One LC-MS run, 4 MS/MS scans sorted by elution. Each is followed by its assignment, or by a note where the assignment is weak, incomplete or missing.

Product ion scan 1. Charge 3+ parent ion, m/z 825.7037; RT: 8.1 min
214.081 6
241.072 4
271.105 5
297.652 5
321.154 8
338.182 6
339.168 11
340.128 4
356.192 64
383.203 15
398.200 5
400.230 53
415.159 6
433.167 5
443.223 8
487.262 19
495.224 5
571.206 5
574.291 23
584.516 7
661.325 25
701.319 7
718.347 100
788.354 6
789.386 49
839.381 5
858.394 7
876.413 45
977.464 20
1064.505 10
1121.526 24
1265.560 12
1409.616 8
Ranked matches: not identified

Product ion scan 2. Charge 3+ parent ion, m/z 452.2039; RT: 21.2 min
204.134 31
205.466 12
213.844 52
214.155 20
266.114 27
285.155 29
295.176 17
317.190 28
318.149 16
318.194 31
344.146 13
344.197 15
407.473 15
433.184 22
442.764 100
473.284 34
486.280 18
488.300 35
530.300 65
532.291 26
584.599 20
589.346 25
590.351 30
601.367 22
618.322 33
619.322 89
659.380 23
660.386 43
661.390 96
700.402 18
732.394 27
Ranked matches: no reliable match

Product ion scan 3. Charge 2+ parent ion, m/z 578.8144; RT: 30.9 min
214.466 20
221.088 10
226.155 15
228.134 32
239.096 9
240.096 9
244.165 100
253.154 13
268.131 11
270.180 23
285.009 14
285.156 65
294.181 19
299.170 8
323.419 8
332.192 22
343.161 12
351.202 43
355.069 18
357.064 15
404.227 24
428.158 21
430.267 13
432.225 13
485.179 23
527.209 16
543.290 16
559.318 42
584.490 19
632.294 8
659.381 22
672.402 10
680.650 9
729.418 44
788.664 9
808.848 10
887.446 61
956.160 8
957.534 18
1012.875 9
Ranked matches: not identified

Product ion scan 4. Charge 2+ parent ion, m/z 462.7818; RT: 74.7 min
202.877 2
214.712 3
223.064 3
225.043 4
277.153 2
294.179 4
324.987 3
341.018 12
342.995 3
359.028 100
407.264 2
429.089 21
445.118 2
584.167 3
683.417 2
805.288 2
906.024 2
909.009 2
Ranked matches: unidentified

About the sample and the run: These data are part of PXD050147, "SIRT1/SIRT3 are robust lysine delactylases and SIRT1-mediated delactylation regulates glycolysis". This sample is of Homo sapiens origin. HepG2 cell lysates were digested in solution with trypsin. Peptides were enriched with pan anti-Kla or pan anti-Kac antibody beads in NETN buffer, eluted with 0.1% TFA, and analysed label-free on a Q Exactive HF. Recorded for this sample: strain: HepG2; material: cells; health: hepatoblastoma; genotype: wild type; extract: lysine acetylation peptide enrichment (pan anti-Kac). The digestion used trypsin. The instrument was Q Exactive HF, and the fragmentation method was HCD.